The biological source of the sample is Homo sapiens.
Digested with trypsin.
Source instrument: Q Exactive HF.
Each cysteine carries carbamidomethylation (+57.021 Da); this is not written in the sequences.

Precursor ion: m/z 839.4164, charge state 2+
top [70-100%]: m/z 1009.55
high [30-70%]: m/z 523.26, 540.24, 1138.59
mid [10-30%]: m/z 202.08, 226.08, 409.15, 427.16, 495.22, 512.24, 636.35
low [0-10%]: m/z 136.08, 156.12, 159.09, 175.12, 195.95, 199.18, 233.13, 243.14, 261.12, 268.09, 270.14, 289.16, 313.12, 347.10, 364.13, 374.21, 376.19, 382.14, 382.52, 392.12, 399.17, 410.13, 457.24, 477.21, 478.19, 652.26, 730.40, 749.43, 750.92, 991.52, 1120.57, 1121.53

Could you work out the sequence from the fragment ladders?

From precursor m/z 839.4164 and charge 2+, the neutral mass comes to 1676.818 Da.

Series: y; read from: C-terminus; start: water plus a proton (19.018):
y1 175.12: +156.10 = R
y2 289.16: +114.04 = N
y3 376.19: +87.03 = S
y4 523.26: +147.07 = F
y5 636.35: +113.09 = L/I
y6 749.43: +113.08 = L/I
y8 1009.55: +260.12 = a gap that could be L/I + M(+15.99), or P + Y
y9 1138.59: +129.04 = E
MH+ exceeds the last y ion by 539.24, corresponding to residues not identified by this step

b ladder, read from the N-terminal end, beginning with a proton (1.007):
b? 226.08: +225.07 = residues not identified by this step
b? 313.12: +87.04 = S
b? 427.16: +114.04 = N
b? 540.24: +113.08 = L/I

Together the steps give [225.07]SNLE[260.12]LLFSNR, with each open stretch written as its mass. Mass does not tell L from I, so L stands for either.

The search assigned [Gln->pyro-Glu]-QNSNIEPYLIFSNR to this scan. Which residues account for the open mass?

- [Gln->pyro-Glu]-QN: calculated 225.075, observed 225.07
- PY: calculated 260.116, observed 260.12
Whole peptide: calculated 1676.816 Da, measured 1676.818.

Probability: 0.99
Interpreted peaks:
- Imm-Y, 136.08
- y1, 175.12
- internal NS, 202.08
- b2, 226.08
- internal PY-CO, 233.13
- internal IE, 243.14
- internal PY, 261.12
- y2, 289.16
- b3, 313.12
- internal PYL, 374.21
- y3, 376.19
- b4-H2O, 409.15
- b4-NH3, 410.13
- b4, 427.16
- a5, 512.24
- y4, 523.26
- b5, 540.24
- y5, 636.35
- b6-NH3, 652.26
- y6, 749.43
- y8, 1009.55
- y9, 1138.59